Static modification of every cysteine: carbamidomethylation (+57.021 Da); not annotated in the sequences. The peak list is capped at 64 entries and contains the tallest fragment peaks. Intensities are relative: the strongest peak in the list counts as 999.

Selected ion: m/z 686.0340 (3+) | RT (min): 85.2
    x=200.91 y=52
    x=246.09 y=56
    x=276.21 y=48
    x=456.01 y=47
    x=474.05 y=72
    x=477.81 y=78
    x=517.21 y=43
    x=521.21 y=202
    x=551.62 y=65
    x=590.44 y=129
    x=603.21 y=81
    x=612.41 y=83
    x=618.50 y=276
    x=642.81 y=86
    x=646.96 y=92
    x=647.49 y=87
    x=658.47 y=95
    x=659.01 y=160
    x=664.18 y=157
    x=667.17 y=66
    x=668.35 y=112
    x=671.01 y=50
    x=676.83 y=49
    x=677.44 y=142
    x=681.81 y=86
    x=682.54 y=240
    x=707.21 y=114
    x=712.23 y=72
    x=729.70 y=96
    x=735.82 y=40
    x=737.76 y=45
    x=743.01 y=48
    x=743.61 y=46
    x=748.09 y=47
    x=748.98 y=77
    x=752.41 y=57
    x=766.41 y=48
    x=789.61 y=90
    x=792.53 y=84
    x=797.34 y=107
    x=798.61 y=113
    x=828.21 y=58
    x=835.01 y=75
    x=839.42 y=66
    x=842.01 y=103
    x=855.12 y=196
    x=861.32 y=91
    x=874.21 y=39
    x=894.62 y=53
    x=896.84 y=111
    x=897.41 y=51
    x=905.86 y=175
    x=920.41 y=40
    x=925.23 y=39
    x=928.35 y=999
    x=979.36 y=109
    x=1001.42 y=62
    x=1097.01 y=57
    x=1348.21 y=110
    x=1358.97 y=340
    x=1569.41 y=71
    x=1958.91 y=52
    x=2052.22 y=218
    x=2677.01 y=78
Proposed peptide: VTFDVEEGPKGPAAANVQKV (99%)
Modified residues: none
Formula: C91H146N24O30
Monoisotopic mass: 2055.0637 Da
Error: +8.0 ppm
Explained intensity: 41%
From protein: Major cold shock protein (cspA2, A0A975BH51)
Species: Desulfonema magnum
Measured neutral mass: 2055.080 Da
Annotation: b2 = 200.91; y2 = 246.09; y14(3+) = 456.01; y10(2+) = 477.81; b10(2+) = 551.62; y12(2+) = 590.44; b19(3+) or y19-H2O(3+) = 646.96; y6 = 658.47; b13(2+) = 664.18; y7 = 729.70; b15(2+) = 735.82; y15(2+) = 748.09; b16(2+) = 792.53; y16(2+) = 797.34; b17(2+) = 842.01; y17(2+) = 855.12; b18-H2O(2+) = 896.84; b18(2+) = 905.86; y18(2+) = 928.35; y19(2+) = 979.36

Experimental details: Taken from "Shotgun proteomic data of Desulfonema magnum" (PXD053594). The sample material stems from Desulfonema magnum str. Montpellier. Experimental condition: material: cells; medium: propionate; extract: whole-cell lysate, in-solution tryptic digest (shotgun). The proteins had been digested by trypsin. Spectrometer: Bruker Daltonics amaZon series. Fragment tolerance: 0.5 m/z.